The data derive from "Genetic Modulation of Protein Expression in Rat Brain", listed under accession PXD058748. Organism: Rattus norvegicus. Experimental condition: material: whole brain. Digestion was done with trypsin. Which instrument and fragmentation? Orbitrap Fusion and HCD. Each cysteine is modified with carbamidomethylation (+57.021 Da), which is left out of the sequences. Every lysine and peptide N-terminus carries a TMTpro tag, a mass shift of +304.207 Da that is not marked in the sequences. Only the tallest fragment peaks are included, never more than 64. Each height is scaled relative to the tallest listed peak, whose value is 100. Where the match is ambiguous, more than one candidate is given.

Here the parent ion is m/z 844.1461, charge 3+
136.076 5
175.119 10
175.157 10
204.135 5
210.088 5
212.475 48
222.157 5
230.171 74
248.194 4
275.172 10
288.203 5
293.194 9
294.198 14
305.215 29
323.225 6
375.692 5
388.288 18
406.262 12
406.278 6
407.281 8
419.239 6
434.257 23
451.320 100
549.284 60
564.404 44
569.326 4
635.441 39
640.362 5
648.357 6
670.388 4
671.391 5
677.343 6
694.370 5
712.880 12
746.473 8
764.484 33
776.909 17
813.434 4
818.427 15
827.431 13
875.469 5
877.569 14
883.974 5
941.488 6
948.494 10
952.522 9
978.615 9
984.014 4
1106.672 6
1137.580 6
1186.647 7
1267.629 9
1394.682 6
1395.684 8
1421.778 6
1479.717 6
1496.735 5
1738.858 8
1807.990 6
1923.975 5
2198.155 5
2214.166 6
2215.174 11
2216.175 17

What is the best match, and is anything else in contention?
EDQKGEEQTIEALK
How sure: very high

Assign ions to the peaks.
451.320: y1, 549.284: b2, 564.404: y2, 635.441: y3, 764.484: y4, 305.215: tag ion, 434.257: b1, 776.909: b8²⁺, 818.427: b9-H2O²⁺, 877.569: y5, 827.431: b9²⁺, 406.262: a1, 712.880: b7²⁺, 948.494: b11²⁺, 978.615: y6, 746.473: y4-H2O, 1106.672: y7, 677.343: b3, 1421.778: y10, 648.357: b6²⁺, 883.974: b10²⁺, 875.469: b10-NH3²⁺, 984.014: b12²⁺

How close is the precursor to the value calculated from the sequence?
From the calculated m/z, 844.1442, an error of +2.2 ppm follows.

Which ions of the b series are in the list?
b1, b2, b3, b6, b7, b8, b9, b10, b11 and b12.

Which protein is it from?
Microtubule-associated protein (Map2, A0A8I6GHK9), residues 643 to 656.